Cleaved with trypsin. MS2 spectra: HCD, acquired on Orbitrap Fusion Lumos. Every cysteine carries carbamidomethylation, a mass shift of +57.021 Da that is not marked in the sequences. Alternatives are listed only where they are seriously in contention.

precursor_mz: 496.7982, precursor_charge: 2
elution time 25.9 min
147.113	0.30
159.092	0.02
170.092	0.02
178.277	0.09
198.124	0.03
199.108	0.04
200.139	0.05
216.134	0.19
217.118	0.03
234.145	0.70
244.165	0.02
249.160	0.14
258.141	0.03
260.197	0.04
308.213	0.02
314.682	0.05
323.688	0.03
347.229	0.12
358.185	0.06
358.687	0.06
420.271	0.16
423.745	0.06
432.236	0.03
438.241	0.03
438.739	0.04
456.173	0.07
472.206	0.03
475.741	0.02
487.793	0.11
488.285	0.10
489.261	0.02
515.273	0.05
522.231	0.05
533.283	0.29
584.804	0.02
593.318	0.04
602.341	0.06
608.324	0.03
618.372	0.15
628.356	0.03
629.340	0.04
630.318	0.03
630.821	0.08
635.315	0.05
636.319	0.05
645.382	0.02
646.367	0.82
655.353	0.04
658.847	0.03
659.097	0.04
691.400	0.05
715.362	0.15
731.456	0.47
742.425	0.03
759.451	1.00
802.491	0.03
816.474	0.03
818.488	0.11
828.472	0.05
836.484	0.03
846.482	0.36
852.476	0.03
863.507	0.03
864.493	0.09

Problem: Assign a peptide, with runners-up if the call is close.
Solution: RFQTLISK (99%)

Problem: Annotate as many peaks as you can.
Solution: {"147.113": "y1", "234.145": "y2", "347.229": "y3", "836.484": "y7", "432.236": "b3", "533.283": "b4", "646.367": "b5", "323.688": "b5 2+", "759.451": "b6", "846.482": "b7", "423.745": "b7 2+", "216.134": "y2-H2O", "217.118": "y2-NH3", "515.273": "b4-H2O", "258.141": "b4-H2O 2+", "628.356": "b5-H2O", "629.340": "b5-NH3", "314.682": "b5-H2O 2+", "742.425": "b6-NH3", "828.472": "b7-H2O", "618.372": "a5", "731.456": "a6", "818.488": "a7", "487.793": "p-H2O 2+", "488.285": "p-NH3 2+"}

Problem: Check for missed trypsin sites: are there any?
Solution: 1 missed, following R1.